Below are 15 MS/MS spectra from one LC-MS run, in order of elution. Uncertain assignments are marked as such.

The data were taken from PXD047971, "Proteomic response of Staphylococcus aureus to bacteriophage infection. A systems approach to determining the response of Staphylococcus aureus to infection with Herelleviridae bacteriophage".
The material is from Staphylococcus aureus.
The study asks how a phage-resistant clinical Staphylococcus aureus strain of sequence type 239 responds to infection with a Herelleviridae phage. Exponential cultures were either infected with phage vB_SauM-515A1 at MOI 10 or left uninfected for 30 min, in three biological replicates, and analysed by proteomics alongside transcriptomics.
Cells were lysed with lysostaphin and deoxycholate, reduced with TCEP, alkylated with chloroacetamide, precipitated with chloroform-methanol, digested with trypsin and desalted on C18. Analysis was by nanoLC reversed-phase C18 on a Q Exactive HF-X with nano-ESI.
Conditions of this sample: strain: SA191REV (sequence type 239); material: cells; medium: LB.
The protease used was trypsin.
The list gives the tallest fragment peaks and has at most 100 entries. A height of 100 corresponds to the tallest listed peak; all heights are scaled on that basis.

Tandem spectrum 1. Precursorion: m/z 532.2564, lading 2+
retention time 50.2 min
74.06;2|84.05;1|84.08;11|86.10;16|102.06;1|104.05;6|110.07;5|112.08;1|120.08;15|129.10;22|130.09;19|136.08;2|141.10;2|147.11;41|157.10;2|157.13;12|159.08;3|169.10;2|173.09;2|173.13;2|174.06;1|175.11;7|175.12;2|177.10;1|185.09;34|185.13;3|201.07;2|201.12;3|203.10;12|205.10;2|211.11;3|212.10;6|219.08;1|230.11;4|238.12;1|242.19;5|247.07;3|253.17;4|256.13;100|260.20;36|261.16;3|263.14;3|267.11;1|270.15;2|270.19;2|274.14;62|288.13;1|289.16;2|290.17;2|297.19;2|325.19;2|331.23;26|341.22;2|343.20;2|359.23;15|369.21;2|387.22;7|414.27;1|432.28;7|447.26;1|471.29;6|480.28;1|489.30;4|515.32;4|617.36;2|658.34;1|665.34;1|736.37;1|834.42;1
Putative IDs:
  MDAEGLSVNK, 45%
Peak assignments: 147.11 -> y1; 129.10 -> y1-H2O; 130.09 -> y1-NH3; 86.10 -> immonium L/I; 84.08 -> immonium K-NH3; 104.05 -> immonium M; 247.07 -> b2; 261.16 -> y2; 343.20 -> y3-NH3; 617.36 -> y6; 219.08 -> a2; 447.26 -> y4; 84.05 -> immonium E-H2O; 102.06 -> immonium E

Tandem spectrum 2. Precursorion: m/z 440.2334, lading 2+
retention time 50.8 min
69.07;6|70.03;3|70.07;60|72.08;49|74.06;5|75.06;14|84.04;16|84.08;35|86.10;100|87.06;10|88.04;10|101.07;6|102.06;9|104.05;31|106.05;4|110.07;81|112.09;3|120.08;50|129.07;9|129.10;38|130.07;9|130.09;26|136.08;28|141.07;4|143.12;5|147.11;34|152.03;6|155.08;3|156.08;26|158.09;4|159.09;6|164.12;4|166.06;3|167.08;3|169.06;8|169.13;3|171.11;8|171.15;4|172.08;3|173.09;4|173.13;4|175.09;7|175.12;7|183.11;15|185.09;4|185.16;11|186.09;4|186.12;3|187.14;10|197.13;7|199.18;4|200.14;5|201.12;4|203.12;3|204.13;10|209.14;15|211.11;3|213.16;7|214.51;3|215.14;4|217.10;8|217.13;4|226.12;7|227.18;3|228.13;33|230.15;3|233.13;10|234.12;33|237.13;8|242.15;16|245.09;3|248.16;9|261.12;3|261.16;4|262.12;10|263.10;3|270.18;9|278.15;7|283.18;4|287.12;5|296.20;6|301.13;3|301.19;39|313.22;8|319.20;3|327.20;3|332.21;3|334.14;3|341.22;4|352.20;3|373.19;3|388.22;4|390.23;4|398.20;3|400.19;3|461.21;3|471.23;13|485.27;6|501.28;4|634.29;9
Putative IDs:
  INFDAATK, 75%
Peak assignments: 86.10 -> immonium L/I; 120.08 -> immonium F; 301.19 -> y3-H2O; 129.10 -> y1-H2O; 84.08 -> immonium K-NH3; 147.11 -> y1; 228.13 -> b2; 130.09 -> y1-NH3; 88.04 -> immonium D; 87.06 -> immonium N; 248.16 -> y2; 74.06 -> immonium T; 200.14 -> a2; 390.23 -> y4; 211.11 -> b2-NH3; 319.20 -> y3; 334.14 -> int(FDA); 230.15 -> y2-H2O

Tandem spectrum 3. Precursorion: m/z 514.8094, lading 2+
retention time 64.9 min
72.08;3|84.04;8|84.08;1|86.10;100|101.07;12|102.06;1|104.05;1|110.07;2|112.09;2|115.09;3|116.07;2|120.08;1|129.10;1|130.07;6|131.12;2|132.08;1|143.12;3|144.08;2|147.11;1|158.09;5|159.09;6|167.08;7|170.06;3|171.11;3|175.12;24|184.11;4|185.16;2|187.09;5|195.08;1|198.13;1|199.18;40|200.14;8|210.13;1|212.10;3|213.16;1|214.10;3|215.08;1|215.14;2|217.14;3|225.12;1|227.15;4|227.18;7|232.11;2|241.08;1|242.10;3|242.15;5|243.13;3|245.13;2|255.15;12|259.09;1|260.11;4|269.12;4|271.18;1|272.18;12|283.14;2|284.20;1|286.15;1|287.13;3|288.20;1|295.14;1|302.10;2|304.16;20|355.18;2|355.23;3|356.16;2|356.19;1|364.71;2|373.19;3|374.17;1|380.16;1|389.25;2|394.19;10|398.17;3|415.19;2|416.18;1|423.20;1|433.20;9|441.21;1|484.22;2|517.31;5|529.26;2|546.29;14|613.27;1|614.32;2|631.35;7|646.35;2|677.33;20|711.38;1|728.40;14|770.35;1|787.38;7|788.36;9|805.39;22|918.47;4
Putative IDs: not identified

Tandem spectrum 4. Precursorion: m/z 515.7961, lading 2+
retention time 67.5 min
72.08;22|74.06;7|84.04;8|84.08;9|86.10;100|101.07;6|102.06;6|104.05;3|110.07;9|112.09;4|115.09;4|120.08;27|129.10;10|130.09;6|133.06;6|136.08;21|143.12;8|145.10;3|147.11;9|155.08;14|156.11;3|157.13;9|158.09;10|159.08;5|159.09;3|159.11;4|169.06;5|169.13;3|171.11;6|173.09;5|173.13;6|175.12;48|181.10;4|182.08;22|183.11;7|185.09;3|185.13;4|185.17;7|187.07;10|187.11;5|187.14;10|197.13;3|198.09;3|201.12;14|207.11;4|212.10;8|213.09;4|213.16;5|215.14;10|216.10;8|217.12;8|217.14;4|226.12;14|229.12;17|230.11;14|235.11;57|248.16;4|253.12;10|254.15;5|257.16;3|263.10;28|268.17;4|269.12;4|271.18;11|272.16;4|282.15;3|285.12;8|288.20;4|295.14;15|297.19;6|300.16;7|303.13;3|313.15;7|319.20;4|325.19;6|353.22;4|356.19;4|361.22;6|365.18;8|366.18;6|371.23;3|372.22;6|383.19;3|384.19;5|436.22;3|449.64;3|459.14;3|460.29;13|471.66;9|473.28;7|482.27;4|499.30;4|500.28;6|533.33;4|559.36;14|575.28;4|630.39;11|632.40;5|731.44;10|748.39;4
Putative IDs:
  EGLTAVVSVR, 90%
Peak assignments: 86.10 -> immonium L/I; 175.12 -> y1; 72.08 -> immonium V; 559.36 -> y5; 460.29 -> y4; 271.18 -> y5-H2O^2; 630.39 -> y6; 187.07 -> b2; 158.09 -> y1-NH3; 731.44 -> y7; 84.04 -> immonium E-H2O; 74.06 -> immonium T; 300.16 -> b3; 102.06 -> a1; 361.22 -> y3; 159.08 -> a2; 169.06 -> b2-H2O; 112.09 -> immonium R-NH3; 272.16 -> a3; 257.16 -> y2-NH3; 371.23 -> int(TAVV); 383.19 -> b4-H2O; 282.15 -> b3-H2O

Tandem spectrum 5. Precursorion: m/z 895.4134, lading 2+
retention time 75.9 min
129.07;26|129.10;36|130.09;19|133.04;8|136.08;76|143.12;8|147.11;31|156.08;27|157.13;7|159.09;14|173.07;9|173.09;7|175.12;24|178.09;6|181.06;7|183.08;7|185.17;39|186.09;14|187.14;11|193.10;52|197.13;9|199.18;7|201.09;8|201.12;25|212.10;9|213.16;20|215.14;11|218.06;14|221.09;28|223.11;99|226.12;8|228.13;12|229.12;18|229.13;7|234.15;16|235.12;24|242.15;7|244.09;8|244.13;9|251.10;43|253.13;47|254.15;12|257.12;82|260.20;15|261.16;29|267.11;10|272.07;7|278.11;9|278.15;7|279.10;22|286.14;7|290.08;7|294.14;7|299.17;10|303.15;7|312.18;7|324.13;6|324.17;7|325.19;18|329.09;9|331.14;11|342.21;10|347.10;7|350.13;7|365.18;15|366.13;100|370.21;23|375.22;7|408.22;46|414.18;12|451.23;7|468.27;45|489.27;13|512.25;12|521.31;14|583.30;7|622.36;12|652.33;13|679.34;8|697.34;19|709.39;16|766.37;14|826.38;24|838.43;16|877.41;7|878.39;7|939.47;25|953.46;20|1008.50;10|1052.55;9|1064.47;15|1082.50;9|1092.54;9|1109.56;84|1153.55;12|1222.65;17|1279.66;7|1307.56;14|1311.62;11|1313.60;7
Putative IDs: unidentified

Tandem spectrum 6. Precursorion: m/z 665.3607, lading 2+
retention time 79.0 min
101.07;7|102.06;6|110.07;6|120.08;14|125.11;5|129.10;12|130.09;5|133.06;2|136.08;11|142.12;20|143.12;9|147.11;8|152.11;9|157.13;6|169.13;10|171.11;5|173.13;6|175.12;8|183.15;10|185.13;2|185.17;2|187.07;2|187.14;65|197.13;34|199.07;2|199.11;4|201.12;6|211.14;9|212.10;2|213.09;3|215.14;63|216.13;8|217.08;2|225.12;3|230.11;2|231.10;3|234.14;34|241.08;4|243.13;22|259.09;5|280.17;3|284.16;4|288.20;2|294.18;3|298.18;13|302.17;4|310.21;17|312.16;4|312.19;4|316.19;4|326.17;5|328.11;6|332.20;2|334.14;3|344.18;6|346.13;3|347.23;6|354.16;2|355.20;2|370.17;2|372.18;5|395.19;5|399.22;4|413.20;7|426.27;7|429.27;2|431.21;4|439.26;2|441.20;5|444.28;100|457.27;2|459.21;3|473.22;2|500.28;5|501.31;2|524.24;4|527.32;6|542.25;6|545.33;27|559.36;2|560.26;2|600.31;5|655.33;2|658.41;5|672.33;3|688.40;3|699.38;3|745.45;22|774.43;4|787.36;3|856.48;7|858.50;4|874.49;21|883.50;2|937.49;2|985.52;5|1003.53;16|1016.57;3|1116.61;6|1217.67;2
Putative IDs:
  GEFLAIVGPNGAGK, 55%
Peak assignments: 120.08 -> immonium F; 129.10 -> y1-H2O; 147.11 -> y1; 102.06 -> immonium E; 600.31 -> y7; 130.09 -> y1-NH3; 699.38 -> y8; 334.14 -> b3; 187.07 -> b2; 332.20 -> y4; 883.50 -> y10

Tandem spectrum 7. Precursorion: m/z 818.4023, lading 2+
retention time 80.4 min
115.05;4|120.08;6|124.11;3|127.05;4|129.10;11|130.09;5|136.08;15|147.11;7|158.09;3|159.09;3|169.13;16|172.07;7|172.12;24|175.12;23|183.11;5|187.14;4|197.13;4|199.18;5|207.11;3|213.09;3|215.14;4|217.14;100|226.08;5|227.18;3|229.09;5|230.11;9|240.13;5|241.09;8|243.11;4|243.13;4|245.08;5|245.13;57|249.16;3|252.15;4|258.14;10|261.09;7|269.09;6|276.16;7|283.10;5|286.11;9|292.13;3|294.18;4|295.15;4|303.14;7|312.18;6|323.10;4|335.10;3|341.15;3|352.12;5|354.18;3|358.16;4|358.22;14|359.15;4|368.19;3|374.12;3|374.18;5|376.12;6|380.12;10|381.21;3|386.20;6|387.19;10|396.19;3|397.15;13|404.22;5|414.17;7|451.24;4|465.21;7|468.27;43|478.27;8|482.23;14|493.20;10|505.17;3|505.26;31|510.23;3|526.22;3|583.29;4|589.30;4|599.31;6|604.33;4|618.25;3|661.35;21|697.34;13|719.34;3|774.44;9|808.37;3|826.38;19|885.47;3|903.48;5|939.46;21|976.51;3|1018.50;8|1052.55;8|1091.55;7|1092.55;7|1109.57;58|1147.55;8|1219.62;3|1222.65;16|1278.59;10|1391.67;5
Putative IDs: no confident match

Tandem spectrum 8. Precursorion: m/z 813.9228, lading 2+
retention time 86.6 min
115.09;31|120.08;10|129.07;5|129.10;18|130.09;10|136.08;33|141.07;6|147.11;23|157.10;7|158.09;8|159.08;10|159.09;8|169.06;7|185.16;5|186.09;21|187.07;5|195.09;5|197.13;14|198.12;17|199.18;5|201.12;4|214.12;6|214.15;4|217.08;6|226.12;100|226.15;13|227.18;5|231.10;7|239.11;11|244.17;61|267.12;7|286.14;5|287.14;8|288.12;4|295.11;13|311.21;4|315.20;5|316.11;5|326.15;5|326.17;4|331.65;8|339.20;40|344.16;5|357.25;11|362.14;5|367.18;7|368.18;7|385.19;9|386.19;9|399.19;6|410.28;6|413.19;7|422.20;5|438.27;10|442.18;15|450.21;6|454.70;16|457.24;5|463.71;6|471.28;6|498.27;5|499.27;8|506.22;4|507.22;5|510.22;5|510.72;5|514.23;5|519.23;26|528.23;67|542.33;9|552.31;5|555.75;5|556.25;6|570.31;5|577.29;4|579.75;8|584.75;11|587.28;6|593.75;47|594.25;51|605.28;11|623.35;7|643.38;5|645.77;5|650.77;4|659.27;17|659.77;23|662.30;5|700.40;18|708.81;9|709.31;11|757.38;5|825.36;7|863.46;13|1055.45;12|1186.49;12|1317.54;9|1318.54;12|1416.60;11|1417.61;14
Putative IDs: unknown

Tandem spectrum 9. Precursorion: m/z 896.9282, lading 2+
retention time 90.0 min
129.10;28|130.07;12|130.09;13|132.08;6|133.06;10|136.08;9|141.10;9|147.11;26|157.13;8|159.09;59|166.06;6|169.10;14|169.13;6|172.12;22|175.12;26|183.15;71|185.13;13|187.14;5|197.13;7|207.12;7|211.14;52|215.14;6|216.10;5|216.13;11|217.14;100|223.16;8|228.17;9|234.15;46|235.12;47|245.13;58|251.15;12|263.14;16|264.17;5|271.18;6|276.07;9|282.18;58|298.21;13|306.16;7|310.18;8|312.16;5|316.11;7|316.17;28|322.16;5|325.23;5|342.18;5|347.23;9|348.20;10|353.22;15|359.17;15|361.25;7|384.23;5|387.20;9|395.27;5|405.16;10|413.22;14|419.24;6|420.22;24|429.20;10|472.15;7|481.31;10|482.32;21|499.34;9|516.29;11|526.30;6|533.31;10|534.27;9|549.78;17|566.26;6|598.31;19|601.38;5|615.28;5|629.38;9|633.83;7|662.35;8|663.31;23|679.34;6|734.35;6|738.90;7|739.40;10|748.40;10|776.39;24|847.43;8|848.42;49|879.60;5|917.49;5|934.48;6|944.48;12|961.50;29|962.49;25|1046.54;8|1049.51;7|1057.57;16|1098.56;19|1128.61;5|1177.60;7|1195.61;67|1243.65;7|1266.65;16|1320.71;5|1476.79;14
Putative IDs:
  DC[Carbamidomethyl]PFNIEGGDELVLSK, 65%
Peak assignments: 234.15 -> y2; 129.10 -> y1-H2O; 147.11 -> y1; 130.09 -> y1-NH3; 216.13 -> y2-H2O; 347.23 -> y3; 276.07 -> b2; 1046.54 -> y10; 917.49 -> y9
Another precursor seems to contribute: MLAPIAPHIGEELWSK/2 at m/z 896.48, with 245.13 -> b2; 316.17 -> b3; 413.22 -> b4; 420.22 -> y3; 526.30 -> b5; 533.31 -> y4; 662.35 -> y5; 848.42 -> y7; 961.50 -> y8; 1098.56 -> y9; 1195.61 -> y10; 1266.65 -> y11; 1476.79 -> y13

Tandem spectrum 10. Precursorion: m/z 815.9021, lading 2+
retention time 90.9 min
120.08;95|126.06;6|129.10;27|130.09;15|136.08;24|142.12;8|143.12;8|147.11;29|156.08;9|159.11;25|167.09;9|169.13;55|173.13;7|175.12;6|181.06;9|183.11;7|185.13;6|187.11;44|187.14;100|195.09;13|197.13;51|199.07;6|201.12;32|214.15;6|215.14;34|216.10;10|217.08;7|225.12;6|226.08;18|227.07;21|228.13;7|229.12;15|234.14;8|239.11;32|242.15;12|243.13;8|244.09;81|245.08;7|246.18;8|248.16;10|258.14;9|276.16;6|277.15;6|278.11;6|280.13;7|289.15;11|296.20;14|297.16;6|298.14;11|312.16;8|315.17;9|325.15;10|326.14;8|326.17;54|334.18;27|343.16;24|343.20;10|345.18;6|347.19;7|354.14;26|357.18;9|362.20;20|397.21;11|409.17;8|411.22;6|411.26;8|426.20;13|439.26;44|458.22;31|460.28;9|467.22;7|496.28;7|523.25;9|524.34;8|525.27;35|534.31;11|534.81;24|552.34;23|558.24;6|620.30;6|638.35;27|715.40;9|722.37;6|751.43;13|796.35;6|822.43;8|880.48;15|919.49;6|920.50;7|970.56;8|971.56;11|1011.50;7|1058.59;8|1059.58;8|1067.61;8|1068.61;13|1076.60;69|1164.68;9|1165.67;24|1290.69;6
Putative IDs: no peptide assigned

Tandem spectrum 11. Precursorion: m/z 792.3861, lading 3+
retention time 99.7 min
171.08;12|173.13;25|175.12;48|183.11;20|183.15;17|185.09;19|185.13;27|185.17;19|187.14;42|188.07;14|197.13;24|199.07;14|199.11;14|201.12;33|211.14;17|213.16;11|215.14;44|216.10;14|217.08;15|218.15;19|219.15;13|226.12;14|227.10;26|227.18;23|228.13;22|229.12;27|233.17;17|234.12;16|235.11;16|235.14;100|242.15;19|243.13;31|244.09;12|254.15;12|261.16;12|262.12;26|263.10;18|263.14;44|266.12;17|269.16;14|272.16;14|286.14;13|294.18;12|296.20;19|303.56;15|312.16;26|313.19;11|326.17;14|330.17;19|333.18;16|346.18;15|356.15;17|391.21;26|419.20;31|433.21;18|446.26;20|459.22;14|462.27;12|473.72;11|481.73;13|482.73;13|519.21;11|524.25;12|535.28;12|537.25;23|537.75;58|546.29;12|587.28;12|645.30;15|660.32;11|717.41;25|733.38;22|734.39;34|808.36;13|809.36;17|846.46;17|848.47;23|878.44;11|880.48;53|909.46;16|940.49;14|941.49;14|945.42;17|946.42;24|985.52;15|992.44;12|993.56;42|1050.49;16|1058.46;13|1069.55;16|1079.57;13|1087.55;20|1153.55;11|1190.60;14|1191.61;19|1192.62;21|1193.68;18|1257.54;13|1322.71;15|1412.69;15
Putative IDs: none found

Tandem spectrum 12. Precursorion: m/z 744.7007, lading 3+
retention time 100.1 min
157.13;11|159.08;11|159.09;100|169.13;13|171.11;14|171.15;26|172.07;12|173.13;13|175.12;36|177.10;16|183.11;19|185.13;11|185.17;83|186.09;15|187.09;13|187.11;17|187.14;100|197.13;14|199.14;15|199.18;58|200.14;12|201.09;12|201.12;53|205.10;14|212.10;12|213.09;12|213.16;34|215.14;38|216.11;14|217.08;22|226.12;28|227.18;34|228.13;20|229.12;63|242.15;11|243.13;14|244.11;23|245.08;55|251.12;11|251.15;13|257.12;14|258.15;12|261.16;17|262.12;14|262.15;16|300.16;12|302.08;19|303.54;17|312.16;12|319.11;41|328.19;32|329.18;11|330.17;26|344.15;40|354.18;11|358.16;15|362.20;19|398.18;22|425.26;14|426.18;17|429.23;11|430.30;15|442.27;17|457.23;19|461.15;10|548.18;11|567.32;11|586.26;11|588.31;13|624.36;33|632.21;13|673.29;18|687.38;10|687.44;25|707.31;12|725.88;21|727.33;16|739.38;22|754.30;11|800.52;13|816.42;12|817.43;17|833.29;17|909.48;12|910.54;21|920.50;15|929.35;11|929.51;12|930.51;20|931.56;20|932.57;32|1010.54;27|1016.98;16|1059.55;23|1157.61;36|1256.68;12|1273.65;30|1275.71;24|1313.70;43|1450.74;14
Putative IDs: no confident match
Seems to contain ions of: ILLDESIHGVFTGLDAQHLR/3 at m/z 745.40, with 175.12 -> y1; 227.18 -> b2; 425.26 -> y3; 624.36 -> y5; 739.38 -> y6; 1010.54 -> y9; 1157.61 -> y10; 1313.70 -> y12

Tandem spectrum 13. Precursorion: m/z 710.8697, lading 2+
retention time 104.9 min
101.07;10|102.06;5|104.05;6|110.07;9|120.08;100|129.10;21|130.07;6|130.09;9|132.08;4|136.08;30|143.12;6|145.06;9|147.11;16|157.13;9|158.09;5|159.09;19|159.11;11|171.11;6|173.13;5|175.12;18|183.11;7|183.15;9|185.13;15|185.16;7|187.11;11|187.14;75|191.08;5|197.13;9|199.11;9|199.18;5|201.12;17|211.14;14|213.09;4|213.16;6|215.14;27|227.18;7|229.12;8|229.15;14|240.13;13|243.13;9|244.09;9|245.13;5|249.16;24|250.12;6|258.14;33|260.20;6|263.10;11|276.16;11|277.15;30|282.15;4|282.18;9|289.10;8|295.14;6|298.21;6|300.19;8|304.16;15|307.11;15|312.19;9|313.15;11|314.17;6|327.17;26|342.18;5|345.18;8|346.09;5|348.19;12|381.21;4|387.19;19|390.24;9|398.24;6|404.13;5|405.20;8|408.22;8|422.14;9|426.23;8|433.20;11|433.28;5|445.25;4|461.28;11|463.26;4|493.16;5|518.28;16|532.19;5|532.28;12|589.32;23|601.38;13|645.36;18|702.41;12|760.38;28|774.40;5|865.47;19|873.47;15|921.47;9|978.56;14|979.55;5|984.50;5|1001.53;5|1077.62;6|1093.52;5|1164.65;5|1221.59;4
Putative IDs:
  TLIDDDFPLMLK, 75%
Peak assignments: 120.08 -> immonium F; 187.14 -> a2; 215.14 -> b2; 129.10 -> y1-H2O; 147.11 -> y1; 601.38 -> y5; 130.09 -> y1-NH3; 197.13 -> b2-H2O; 104.05 -> immonium M; 260.20 -> y2; 346.09 -> int(DDD); 342.18 -> int(PLM); 1093.52 -> y9; 493.16 -> int(DDDF)

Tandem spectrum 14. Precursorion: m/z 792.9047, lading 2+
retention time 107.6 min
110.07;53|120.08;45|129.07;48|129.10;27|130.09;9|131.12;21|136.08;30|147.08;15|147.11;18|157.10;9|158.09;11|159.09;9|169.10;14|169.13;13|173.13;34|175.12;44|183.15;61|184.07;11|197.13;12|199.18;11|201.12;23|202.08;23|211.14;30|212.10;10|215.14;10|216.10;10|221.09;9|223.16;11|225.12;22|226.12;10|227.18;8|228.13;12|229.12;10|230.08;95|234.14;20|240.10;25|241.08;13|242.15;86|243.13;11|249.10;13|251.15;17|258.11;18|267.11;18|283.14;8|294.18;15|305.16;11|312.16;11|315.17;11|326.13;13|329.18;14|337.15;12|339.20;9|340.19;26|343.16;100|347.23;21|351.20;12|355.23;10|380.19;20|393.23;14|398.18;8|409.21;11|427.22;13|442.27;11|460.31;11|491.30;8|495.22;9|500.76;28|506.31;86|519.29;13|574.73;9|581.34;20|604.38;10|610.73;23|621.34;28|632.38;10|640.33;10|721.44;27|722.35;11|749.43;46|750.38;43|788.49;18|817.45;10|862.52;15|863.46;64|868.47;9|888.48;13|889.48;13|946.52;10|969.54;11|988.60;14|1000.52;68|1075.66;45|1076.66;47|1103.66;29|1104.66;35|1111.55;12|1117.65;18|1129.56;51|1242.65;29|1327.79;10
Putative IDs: not identified
Seems to contain ions of: EQPLESISQLILSK/2 at m/z 792.95, with 147.11 -> y1; 234.14 -> y2; 258.11 -> b2; 347.23 -> y3; 460.31 -> y4; 788.49 -> y7; 988.60 -> y9; 1117.65 -> y10; 1327.79 -> y12

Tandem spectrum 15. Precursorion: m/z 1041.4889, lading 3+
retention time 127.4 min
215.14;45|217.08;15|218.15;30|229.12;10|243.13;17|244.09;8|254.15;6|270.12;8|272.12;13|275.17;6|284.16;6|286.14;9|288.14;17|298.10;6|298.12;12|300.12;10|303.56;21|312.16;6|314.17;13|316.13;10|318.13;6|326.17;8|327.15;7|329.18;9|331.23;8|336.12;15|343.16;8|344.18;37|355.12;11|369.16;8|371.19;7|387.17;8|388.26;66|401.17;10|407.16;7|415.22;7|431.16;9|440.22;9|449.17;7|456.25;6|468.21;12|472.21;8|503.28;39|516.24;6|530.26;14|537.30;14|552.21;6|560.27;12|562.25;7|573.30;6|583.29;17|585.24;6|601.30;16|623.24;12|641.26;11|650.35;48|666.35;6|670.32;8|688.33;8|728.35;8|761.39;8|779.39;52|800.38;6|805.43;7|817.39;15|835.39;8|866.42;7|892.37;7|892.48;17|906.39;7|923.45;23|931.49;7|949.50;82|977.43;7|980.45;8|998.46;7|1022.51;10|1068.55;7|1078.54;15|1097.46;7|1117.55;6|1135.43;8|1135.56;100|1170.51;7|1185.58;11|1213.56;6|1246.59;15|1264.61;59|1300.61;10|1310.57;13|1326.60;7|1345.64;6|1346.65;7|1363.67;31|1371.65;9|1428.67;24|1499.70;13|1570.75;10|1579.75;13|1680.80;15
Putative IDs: unidentified